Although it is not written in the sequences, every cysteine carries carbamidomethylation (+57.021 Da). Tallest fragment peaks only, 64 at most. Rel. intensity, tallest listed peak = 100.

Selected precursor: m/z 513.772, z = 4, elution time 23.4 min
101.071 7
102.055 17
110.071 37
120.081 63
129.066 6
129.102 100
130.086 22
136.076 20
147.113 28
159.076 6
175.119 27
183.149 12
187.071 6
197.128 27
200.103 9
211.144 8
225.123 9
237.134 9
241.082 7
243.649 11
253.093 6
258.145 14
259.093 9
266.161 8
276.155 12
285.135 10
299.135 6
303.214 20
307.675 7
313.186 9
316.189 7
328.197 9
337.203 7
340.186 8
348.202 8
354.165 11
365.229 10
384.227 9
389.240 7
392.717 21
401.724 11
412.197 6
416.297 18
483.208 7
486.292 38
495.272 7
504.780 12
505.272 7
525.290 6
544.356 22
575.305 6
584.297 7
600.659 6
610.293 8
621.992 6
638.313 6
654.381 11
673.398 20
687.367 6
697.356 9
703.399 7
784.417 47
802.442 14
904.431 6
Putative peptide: KVHFFTQDHKPSNPLEK
Assignment confidence: 99%
Other contenders: none close
Modified residues: none | Formula: C94H142N26O26 | Intensity explained: 55% | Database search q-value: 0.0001 | Source protein: Protein phosphatase 1A (PPM1A, P35813) | Location: 156-172 | Neutral mass: 2051.059 Da | Order taken from the database: K1-H3, T6-D8, H9-K10, S12-N13
What each peak is: 129.102 (y1-H2O), 120.081 (immonium F), 784.417 (y7), 486.292 (y4), 110.071 (immonium H), 147.113 (y1), 130.086 (y1-NH3), 392.717 (y7^2), 102.055 (immonium E), 258.145 (y2-H2O), 276.155 (y2), 243.649 (y4^2), 365.229 (b3), 313.186 (internal KPS), 697.356 (y12^2), 340.186 (internal PLE), 348.202 (b3-NH3), 211.144 (b2-NH3), 495.272 (b4-NH3), 101.071 (immonium Q), 389.240 (y3), 687.367 (y6), 299.135 (internal PSN), 638.313 (y11-NH3^2), 525.290 (y9^2)

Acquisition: Organism: Homo sapiens. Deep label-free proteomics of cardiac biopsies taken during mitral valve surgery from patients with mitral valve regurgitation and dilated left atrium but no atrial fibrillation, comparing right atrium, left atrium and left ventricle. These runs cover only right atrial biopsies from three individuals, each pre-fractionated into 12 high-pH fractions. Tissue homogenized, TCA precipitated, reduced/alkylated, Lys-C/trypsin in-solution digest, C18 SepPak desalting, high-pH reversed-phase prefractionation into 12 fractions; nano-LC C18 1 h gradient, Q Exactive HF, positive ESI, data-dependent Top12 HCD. Sample details: material: right atrium biopsy; clinical group: mitral valve regurgitation; fraction: 2. For digestion, trypsin was used. Fragmentation = HCD.